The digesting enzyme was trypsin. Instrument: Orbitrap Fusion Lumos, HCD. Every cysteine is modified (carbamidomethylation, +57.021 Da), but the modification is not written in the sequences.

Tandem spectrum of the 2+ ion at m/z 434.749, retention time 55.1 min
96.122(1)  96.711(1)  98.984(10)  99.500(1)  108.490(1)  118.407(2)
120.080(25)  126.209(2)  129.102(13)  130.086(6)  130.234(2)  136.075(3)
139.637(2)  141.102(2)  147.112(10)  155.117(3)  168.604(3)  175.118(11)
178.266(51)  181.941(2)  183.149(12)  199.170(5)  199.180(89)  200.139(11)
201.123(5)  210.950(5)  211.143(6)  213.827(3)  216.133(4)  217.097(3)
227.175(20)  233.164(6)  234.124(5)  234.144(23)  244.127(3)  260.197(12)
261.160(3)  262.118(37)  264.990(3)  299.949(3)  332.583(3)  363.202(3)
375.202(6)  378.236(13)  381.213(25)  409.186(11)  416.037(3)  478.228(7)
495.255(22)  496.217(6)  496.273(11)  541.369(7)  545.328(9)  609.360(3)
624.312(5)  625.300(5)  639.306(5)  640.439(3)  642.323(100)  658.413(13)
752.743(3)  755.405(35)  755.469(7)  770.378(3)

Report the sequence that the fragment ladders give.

For the precursor at m/z 434.749 in charge state 2+, the neutral mass is 867.483 Da.

y series | from C-terminus | start H2O + H+ (19.018):
y1 147.112: +128.094 = K
y2 234.144: +87.032 = S
y3 381.213: +147.069 = F
y4 495.255: +114.042 = N
y5 642.323: +147.068 = F
y6 755.405: +113.082 = L/I
How far from the last y ion to MH+? 113.09 = L/I

Matched to LLFNFSK, 867.485 Da calc. Caveat: nothing in these steps tells L from I.

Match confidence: almost certain, 99%
Marked peaks: immonium F = 120.080; y1-H2O = 129.102; y1-NH3 = 130.086; y1 = 147.112; a2 = 199.180; y2-H2O = 216.133; b2 = 227.175; LF-CO internal = 233.164; FN-CO internal = 234.124; y2 = 234.144; LF internal = 261.160; FN internal = 262.118; y3-H2O = 363.202; LFN internal = 375.202; y3 = 381.213; FNF internal = 409.186; y4-NH3 = 478.228; y4 = 495.255; FNFS internal = 496.217; y5-H2O = 624.312; y5-NH3 = 625.300; y5 = 642.323; y6 = 755.405